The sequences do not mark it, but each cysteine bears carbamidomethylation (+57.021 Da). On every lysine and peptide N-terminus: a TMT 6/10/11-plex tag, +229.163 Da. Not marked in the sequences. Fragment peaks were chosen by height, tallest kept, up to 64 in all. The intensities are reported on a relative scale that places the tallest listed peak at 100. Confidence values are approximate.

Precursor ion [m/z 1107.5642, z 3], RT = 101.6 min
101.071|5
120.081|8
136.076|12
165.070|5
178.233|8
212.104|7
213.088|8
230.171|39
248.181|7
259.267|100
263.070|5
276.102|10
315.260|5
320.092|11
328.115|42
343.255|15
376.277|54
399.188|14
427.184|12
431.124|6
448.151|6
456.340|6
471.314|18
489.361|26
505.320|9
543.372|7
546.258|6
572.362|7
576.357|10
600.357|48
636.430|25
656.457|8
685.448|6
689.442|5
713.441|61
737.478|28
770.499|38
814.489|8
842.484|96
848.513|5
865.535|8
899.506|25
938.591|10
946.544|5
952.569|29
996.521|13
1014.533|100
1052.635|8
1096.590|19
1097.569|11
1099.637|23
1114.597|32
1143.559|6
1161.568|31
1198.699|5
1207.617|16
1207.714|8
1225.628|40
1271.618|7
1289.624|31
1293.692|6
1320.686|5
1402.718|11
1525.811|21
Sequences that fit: {"LQELEGN[+0.9840]M[+15.9949]QIAASYPDDVFSQTFLK at M+1": "high"}
PTMs: deamidation on N7 and oxidation on M8
Monoisotopic mass: 3318.6736 Da
Matched intensity: 73%
Bonds covered: 19 of 24
Taxon: Bacillus subtilis
Marked peaks: {"Q immonium": 101.071, "F immonium": 120.081, "Y immonium": 136.076, "internal-PD": 213.088, "intact tag": 230.171, "internal-N[+0.9840]M[+15.9949]": 263.070, "internal-M[+15.9949]Q": 276.102, "a1": 315.260, "internal-GN[+0.9840]M[+15.9949]": 320.092, "internal-PDD": 328.115, "b1": 343.255, "y1": 376.277, "internal-PDDV": 427.184, "internal-GN[+0.9840]M[+15.9949]Q": 448.151, "b2": 471.314, "y2": 489.361, "a3": 572.362, "b3": 600.357, "y3": 636.430, "a4": 685.448, "b4": 713.441, "y4": 737.478, "a5": 814.489, "b5": 842.484, "y5-NH3": 848.513, "y5": 865.535, "b6": 899.506, "y6": 952.569, "b7-H2O": 996.521, "b7": 1014.533, "b8-CH4SO": 1097.569, "y7": 1099.637, "b8-H2O": 1143.559, "b8": 1161.568, "y8": 1198.699, "b9-CH4SO": 1225.628, "b9-H2O": 1271.618, "b9": 1289.624, "b10": 1402.718, "y11": 1525.811}

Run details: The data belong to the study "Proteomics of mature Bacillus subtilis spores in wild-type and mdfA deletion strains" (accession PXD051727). The biological material was derived from Bacillus subtilis PY79. The sample: strain: PY79; material: mature spores; extract: high pH reversed-phase peptide fraction; fraction: 4. Peptides were generated by digestion with trypsin. For these measurements the instrument was Orbitrap Fusion.